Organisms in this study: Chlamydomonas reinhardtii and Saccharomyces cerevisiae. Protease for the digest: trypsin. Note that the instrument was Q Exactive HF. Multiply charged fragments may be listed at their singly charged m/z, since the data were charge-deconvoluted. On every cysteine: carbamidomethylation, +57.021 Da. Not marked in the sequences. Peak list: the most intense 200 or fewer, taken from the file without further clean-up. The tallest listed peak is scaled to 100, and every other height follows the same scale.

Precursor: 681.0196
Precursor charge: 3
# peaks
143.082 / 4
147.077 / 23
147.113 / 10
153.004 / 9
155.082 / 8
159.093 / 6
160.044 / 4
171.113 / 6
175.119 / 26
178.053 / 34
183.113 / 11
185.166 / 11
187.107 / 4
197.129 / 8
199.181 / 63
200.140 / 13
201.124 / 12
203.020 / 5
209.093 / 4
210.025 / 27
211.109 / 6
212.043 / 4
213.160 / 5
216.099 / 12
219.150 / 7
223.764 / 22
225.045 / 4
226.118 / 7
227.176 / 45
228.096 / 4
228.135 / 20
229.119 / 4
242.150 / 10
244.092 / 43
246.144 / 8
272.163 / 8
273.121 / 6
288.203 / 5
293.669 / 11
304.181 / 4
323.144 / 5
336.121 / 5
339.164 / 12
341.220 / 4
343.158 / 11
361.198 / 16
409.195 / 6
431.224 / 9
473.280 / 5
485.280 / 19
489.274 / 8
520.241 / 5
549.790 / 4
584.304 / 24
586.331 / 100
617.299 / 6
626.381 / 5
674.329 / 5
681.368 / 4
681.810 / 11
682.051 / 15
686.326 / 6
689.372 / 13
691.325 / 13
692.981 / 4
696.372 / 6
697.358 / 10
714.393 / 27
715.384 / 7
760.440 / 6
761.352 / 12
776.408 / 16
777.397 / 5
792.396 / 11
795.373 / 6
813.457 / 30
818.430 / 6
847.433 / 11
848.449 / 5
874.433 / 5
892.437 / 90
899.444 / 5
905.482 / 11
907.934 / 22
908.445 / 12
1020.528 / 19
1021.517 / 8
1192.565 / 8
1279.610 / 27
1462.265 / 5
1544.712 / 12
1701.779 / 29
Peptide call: LLIGTYTSGDKPGTFEWR
Estimated confidence: 0.99
Calculated monoisotopic mass: 2040.0316 Da | Precursor error: +2.6 ppm | Explained intensity: 32% | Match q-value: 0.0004 | From protein: Midasin (MDN1, Q12019) | Residues whose order the peaks leave open: G4-T7, G9-D10, G13-F15
Marked peaks:
mz,ion
892.437,y7
199.181,a2
227.176,b2
1701.779,y15
1279.610,y11
175.119,y1
907.934,y16²⁺
1020.528,y8
361.198,y2
776.408,b15²⁺
1021.517,b10
272.163,internal IGT
1192.565,y10
795.373,y6
159.093,immonium W
874.433,y7-H2O